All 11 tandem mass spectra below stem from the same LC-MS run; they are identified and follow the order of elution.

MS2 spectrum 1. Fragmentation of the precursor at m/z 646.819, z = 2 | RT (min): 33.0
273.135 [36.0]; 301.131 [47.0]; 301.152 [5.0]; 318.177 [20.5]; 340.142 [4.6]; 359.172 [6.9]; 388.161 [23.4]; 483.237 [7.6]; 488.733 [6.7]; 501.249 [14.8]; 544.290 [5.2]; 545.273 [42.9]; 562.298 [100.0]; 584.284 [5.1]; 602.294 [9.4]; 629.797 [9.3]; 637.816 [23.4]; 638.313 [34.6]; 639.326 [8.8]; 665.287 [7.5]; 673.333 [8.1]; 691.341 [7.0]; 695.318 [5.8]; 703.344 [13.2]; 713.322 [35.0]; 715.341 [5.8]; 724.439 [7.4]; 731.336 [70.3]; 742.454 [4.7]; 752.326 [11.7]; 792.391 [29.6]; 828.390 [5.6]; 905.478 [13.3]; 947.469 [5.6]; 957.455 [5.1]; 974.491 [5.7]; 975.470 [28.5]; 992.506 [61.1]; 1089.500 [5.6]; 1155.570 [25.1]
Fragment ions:
691.341 y6
792.391 y7
905.478 y8
992.506 y9
1155.570 y10
301.131 b2
388.161 b3
501.249 b4
602.294 b5
1089.500 b9
301.152 y3-H2O
545.273 y5-H2O
673.333 y6-H2O
975.470 y9-NH3
483.237 b4-H2O
584.284 b5-H2O
713.322 b6-NH3
957.455 b8-NH3
273.135 a2
637.816 precursor-H2O^2+
638.313 precursor-NH3^2+
Peptide candidates:
- HYSLTQPFDGK (prob. 99%)

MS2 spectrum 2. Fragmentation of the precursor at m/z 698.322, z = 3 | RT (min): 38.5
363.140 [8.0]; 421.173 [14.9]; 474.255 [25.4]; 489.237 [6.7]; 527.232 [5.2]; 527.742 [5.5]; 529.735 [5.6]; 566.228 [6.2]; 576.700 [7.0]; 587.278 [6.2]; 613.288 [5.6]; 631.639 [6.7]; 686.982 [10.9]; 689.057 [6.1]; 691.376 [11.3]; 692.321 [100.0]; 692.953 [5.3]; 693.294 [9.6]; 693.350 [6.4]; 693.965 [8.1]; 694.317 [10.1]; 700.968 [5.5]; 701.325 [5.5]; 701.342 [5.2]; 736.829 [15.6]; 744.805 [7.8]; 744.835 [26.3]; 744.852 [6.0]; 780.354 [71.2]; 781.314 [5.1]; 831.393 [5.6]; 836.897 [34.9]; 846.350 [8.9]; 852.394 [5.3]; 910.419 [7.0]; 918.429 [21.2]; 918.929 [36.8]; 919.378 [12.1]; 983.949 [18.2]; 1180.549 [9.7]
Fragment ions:
474.255 y4
1180.549 y10
744.835 y13^2+
780.354 y14^2+
836.897 y15^2+
918.429 y16^2+
421.173 b3
701.325 b6-H2O
692.321 precursor-H2O^3+
918.929 y16^2+ iso1
Peptide candidates:
- QEYIANGHGEYEEVPTEK (prob. 90%)

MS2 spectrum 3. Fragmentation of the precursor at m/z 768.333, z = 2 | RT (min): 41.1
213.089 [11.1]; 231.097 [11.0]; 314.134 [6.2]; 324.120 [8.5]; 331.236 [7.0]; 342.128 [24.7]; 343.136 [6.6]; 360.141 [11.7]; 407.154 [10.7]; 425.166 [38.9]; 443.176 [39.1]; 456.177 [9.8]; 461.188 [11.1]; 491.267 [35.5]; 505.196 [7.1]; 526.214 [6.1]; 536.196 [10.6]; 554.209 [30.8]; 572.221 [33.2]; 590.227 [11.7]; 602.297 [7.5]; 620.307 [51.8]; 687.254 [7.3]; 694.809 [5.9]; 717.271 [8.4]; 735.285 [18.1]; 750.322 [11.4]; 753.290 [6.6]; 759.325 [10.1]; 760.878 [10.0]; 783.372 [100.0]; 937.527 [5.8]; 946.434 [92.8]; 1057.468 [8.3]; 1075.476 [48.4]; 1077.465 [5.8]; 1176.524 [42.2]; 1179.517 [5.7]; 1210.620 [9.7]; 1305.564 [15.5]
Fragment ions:
331.236 y3
491.267 y4
620.307 y5
783.372 y6
946.434 y7
1075.476 y8
1176.524 y9
1305.564 y10
231.097 b2
360.141 b3
461.188 b4
590.227 b5
753.290 b6
602.297 y5-H2O
1057.468 y8-H2O
694.809 y11-H2O^2+
213.089 b2-H2O
342.128 b3-H2O
443.176 b4-H2O
572.221 b5-H2O
735.285 b6-H2O
759.325 precursor-H2O^2+
456.177 internal-EYY
Peptide candidates:
- ETETEYYEC[+57.0215]ALK (prob. 99%)

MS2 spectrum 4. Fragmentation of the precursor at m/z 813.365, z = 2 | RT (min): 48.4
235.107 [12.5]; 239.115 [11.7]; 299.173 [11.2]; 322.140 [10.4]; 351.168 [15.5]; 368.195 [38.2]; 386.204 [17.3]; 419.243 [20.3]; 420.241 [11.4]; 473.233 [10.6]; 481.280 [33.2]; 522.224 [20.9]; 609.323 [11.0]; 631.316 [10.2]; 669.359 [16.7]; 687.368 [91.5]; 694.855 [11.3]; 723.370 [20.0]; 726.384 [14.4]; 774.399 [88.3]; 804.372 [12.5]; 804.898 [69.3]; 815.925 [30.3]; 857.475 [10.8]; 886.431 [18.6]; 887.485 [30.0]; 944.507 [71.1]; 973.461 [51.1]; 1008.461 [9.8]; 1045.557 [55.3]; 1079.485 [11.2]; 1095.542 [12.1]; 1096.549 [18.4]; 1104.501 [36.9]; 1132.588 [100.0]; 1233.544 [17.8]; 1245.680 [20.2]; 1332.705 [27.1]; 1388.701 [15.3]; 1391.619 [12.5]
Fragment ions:
609.323 y5
723.370 y6
1104.501 y9
1233.544 y10
1391.619 y12
235.107 b2
322.140 b3
522.224 b5
Peptide candidates:
- YASAEM[+15.9949]SFNFSEVK (prob. 90%)

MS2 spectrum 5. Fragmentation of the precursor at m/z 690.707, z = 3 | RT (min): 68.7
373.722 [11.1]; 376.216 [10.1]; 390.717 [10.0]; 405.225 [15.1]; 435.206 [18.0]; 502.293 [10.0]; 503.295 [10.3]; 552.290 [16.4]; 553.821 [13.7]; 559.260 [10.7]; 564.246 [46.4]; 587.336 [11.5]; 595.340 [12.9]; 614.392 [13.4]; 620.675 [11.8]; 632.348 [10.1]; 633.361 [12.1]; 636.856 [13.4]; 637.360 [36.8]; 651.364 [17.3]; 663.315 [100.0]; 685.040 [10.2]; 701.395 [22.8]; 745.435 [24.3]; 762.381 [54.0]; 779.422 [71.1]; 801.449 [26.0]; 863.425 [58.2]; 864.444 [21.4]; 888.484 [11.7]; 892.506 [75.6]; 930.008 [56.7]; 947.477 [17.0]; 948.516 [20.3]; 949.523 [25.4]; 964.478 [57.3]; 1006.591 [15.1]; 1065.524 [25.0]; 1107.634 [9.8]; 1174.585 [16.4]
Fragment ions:
435.206 y3
564.246 y4
663.315 y5
762.381 y6
863.425 y7
964.478 y8
1065.524 y9
552.290 b5
651.364 b6
779.422 b7
892.506 b8
503.295 b9^2+
553.821 b10^2+
633.361 b6-H2O
595.340 b11-H2O^2+
745.435 b14-NH3^2+
685.040 precursor-NH3^3+
405.225 internal-PAHV
632.348 internal-PAHVVQ
Peptide candidates:
- FPAHVVQILTTTVVEC[+57.0215]QK (prob. 99%)

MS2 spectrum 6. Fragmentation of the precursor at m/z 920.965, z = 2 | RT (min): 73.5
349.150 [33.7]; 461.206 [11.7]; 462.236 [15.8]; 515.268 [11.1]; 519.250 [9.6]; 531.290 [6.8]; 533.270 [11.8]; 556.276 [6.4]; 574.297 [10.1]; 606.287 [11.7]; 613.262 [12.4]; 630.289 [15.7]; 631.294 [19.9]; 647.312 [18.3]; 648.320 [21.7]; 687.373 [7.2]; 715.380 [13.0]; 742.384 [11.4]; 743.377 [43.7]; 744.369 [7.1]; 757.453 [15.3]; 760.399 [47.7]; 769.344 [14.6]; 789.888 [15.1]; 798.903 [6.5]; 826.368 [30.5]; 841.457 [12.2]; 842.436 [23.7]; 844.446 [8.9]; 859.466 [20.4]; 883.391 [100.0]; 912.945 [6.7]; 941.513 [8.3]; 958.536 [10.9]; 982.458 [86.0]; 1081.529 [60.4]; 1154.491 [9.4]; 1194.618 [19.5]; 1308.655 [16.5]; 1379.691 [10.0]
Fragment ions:
519.250 y4
606.287 y5
769.344 y6
826.368 y7
883.391 y8
982.458 y9
1081.529 y10
1194.618 y11
1308.655 y12
1379.691 y13
349.150 b3
462.236 b4
533.270 b5
647.312 b6
760.399 b7
859.466 b8
958.536 b9
630.289 b6-NH3
742.384 b7-H2O
743.377 b7-NH3
841.457 b8-H2O
842.436 b8-NH3
941.513 b9-NH3
Peptide candidates:
- NSFLANLVVGGYSTNER (prob. 99%)

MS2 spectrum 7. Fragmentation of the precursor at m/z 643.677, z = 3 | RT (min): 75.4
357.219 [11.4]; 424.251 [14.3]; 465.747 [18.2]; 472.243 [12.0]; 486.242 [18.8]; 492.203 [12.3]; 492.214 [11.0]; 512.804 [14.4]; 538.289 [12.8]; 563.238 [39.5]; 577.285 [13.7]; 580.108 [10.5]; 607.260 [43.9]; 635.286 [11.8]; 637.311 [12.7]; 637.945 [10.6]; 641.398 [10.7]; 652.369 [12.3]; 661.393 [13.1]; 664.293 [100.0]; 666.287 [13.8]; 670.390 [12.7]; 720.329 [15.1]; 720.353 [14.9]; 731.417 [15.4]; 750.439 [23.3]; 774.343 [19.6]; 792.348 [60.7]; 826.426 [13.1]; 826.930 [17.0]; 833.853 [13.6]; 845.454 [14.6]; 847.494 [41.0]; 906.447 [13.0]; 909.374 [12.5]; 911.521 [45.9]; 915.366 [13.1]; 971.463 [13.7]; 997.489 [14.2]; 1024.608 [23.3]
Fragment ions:
492.203 y4
563.238 y5
664.293 y6
792.348 y7
911.521 b8
1024.608 b9
512.804 b9^2+
774.343 y7-H2O
424.251 b4-NH3
652.369 b6-NH3
Peptide candidates:
- LKAQEVLEILQTASDDR (prob. 90%)

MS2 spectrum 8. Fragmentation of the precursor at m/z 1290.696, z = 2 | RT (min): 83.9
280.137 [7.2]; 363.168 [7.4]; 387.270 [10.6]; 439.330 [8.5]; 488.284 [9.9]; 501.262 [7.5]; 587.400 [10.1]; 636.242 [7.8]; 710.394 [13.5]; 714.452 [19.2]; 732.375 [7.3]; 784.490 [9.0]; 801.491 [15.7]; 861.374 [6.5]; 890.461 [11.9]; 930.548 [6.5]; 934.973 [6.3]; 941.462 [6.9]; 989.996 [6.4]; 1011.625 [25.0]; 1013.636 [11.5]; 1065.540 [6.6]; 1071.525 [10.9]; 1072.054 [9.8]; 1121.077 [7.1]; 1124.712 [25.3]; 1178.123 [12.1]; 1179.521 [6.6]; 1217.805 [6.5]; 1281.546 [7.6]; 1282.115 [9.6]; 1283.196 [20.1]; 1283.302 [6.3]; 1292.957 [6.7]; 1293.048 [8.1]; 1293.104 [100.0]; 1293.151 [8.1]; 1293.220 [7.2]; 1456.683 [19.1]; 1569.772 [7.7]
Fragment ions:
387.270 y3
710.394 y6
1456.683 y12
1569.772 y13
890.461 y15^2+
1071.525 y18^2+
1121.077 y19^2+
439.330 b4
714.452 b6
801.491 b7
1011.625 b9
1124.712 b10
363.168 internal-FQS
488.284 internal-IVFQ
Peptide candidates:
- IIIVFQSPLLPDNQEYGEHLVR (prob. 90%)

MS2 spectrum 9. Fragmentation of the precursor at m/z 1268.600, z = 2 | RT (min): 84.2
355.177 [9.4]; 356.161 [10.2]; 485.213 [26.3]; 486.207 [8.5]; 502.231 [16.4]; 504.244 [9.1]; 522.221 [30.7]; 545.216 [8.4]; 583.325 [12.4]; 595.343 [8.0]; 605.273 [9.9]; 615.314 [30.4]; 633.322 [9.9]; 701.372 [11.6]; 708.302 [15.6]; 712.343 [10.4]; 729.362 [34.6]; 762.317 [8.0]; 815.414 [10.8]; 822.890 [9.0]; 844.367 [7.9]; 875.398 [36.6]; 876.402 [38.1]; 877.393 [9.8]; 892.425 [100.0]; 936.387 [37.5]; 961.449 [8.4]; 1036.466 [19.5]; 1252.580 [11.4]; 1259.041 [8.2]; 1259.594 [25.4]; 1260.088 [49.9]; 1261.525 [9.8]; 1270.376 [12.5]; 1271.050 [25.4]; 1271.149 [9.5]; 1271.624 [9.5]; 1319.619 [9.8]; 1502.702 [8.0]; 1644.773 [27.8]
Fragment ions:
522.221 y4
708.302 y5
936.387 y7
1319.619 y11
1644.773 y14
822.890 y14^2+
961.449 y16^2+
502.231 b4
615.314 b5
729.362 b6
892.425 b7
355.177 b3-H2O
356.161 b3-NH3
485.213 b4-NH3
712.343 b6-NH3
875.398 b7-NH3
1259.594 precursor-H2O^2+
1260.088 precursor-NH3^2+
876.402 b7-NH3 iso1
Peptide candidates:
- QMLEINYPVENGIVNNWEDMK (prob. 90%)

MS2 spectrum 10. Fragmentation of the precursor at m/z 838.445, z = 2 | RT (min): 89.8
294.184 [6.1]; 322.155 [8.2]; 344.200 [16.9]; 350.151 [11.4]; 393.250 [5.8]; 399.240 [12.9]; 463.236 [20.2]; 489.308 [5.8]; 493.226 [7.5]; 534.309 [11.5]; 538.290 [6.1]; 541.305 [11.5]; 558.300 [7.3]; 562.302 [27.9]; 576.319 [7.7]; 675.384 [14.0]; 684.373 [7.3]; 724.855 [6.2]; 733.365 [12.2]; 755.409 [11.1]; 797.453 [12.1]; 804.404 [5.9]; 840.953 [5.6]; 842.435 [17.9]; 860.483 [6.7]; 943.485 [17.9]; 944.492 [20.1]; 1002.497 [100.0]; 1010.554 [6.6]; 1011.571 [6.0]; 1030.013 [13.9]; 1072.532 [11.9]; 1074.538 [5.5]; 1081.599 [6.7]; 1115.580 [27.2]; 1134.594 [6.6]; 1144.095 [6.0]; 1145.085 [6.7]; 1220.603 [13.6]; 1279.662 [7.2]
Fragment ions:
294.184 y2
393.250 y3
684.373 y6
755.409 y7
842.435 y8
943.485 y9
1072.532 y10
344.200 b3
463.236 y9-H2O^2+
944.492 y9 iso1
Peptide candidates:
- MLVLFETSAGYAVFK (prob. 99%)

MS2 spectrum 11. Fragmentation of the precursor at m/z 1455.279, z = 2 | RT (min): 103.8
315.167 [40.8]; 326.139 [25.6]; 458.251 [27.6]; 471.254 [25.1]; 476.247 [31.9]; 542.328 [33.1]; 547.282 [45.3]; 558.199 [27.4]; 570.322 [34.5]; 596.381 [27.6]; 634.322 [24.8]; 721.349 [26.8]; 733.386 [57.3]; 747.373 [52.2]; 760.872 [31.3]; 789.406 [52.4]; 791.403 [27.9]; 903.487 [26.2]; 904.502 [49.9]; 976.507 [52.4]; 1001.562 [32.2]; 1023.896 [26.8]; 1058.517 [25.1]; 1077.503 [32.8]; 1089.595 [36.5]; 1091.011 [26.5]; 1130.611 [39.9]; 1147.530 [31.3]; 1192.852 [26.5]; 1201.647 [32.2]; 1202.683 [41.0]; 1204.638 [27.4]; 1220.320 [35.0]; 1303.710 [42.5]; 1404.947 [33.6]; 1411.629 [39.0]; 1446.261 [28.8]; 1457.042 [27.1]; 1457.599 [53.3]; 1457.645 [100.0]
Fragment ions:
476.247 y5
547.282 y6
789.406 y8
1001.562 y10
1130.611 y11
1201.647 y12
471.254 b6
570.322 b7
733.386 b8
976.507 b11
1089.595 b12
1202.683 b13
542.328 a7
1446.261 precursor-H2O^2+
315.167 internal-ATAA
Peptide candidates:
- VGATAAVYTAAILEYLTAEVLELAGNASK (prob. 90%)

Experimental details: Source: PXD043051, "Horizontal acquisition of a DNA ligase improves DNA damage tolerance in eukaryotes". Sample organism: Adineta vaga. Soluble protein extraction by Dounce lysis, dialysis, FASP tryptic digestion, nanoUHPLC (C18 25 cm) on timsTOF Pro (Bruker) nanoLC-MS/MS. The sample: material: whole animal soluble protein extract. The peptides come from proteins digested with trypsin. The measurements were made on timsTOF Pro.